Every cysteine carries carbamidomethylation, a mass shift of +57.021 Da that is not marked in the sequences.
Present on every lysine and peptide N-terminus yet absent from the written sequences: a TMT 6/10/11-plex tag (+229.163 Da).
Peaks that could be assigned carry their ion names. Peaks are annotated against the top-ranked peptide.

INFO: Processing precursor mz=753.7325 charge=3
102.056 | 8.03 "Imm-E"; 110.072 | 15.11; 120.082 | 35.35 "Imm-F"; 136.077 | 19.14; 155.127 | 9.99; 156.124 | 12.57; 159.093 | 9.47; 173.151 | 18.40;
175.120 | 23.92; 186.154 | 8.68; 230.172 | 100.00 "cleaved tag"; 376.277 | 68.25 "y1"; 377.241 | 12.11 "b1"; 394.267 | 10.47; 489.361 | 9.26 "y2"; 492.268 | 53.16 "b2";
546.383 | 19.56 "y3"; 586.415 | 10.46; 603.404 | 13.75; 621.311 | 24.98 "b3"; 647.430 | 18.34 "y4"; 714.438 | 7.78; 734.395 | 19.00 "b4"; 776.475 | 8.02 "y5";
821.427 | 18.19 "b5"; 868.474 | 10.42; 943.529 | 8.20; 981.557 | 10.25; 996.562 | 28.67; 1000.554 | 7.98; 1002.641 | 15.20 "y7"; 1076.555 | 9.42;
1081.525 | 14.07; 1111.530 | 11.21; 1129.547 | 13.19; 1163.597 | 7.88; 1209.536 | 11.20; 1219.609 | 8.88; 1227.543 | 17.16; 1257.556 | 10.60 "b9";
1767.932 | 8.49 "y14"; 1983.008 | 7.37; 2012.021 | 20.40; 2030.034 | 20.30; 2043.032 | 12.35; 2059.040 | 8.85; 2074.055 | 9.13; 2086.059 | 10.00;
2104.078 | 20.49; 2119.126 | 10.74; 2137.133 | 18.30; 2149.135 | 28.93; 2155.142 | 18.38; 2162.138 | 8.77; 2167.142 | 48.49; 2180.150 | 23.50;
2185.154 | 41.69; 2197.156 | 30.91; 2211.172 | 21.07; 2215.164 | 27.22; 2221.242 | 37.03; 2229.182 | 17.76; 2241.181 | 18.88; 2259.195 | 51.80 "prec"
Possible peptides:
  FDELSPSVDLLETGIK plus a calcium ion in place of two protons (+37.947 Da), site not determined (fairly confident, 90%)
Species: Cupriavidus necator; Measured neutral mass: 2258.176 Da

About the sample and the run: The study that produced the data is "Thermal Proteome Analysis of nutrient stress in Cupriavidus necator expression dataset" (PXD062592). The specimen is from Cupriavidus necator H16. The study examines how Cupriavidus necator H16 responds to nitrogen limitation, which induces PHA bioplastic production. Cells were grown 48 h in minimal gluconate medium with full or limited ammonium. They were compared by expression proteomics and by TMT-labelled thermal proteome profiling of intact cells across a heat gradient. The proteins were cleaved with trypsin. Measurements were performed with Q Exactive as the instrument. These are deconvoluted peaks, so an ion of higher charge, the precursor included, can appear at its 1+ m/z.